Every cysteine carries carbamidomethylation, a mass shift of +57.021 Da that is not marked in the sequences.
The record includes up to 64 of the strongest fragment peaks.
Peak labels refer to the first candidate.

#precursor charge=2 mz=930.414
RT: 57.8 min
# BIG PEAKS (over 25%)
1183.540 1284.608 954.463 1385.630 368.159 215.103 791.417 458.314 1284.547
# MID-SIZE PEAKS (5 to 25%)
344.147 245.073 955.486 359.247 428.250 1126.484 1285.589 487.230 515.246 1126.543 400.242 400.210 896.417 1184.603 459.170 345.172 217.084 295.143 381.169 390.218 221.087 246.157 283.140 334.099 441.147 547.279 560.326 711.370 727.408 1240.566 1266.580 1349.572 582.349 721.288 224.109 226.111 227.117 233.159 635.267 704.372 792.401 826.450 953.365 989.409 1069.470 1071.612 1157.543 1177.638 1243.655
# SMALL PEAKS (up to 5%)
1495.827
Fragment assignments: b2 = 215.103, y2 = 246.157, b3 = 344.147, y3 = 359.247, y4 = 458.314, y6 = 704.372, y7 = 791.417, y8 = 954.463, y11 = 1183.540, y12-H2O = 1266.580, y12 = 1284.608, y13 = 1385.630
ID: VDEMTTGGDYSMDVLAR
Estimated confidence: 99%
Other candidates: nothing close
Elemental formula: C76H122N20O30S2
Calculated monoisotopic mass: 1858.8077 Da
Share of listed intensity explained: 47%
Backbone bonds with an ion: 11 of 16

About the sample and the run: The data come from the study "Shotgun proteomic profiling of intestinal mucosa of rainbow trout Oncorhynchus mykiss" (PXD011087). The sample derives from Oncorhynchus mykiss. Sample conditions: material: posterior intestinal mucosa; treatment: Yersinia ruckeri biotype 2 (A7959-11) bath exposure; time: 3 days post exposure; extract: FASP tryptic digest. enzyme=trypsin. Mass spectrometer used: TripleTOF 5600.